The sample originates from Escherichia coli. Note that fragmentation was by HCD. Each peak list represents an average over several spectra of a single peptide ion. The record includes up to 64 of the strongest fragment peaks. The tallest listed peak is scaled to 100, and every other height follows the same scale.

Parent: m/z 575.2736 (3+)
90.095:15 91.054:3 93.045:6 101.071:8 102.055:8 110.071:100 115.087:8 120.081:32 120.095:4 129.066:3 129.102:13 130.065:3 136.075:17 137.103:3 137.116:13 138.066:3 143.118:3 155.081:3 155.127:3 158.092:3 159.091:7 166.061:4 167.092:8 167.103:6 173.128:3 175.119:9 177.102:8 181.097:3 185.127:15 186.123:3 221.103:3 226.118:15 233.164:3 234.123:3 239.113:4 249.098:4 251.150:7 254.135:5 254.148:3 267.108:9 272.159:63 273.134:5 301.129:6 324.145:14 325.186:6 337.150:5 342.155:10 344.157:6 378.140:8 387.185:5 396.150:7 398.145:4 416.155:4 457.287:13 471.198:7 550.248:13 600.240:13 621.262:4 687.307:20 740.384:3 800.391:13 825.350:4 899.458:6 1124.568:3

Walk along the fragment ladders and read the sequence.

Precursor neutral mass is 1722.799 Da (m/z 575.2736, charge state 3+).

Series: y; read from: C-terminus; start: water plus a proton (19.018):
y1 185.127: +166.109 = R(+10.01)
y2 272.159: +87.032 = S
y3 387.185: +115.026 = D
y4 550.248: +163.063 = Y
y5 687.307: +137.059 = H
y6 800.391: +113.084 = L/I
y7 899.458: +99.067 = V
y9 1124.568: +225.110 = perhaps P + Q (order unknown)
Final y -> MH+: 599.24 = a gap that this step does not resolve

b-ion ladder, read starting at the N-terminus, from a single proton (1.007):
b ion 342.155: +341.148 = a gap that this step does not resolve
b ion 471.198: +129.043 = E
b ion 600.240: +129.042 = E
b ion 825.350: +225.110 = perhaps P + Q (order unknown)

So far the sequence reads (341.148 Da)EE(225.110 Da)VLHYDSR[Label:13C(6)15N(4)], with masses in place of the unread parts. L = Leu or Ile.

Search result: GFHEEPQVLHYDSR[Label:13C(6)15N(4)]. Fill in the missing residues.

Gap 341.148 -> GFH (341.149)
Gap 225.110 -> PQ (225.111)
The whole peptide comes to 1722.799 Da, against 1722.799 measured.

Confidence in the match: 0.99
Fragment annotation: {"y1": 185.127, "y2": 272.159, "y3": 387.185, "y4": 550.248, "y5": 687.307, "y5++": 344.157, "y6": 800.391, "y7": 899.458, "y9": 1124.568, "b3": 342.155, "b4": 471.198, "b5": 600.240, "b7": 825.350, "y2-H2O": 254.148, "b3-H2O": 324.145, "a2": 177.102, "int. PQ": 226.118, "int. HE-CO": 239.113, "int. HE-H2O": 249.098, "int. LH": 251.150, "int. HE": 267.108, "int. HY-CO": 273.134, "int. HY": 301.129, "int. PQV": 325.186, "int. HEE-H2O": 378.140, "int. HEE": 396.150, "int. HYD": 416.155, "Imm-Q": 101.071, "Imm-E": 102.055, "Imm-H": 110.071, "Imm-F": 120.081, "Imm-Y": 136.075}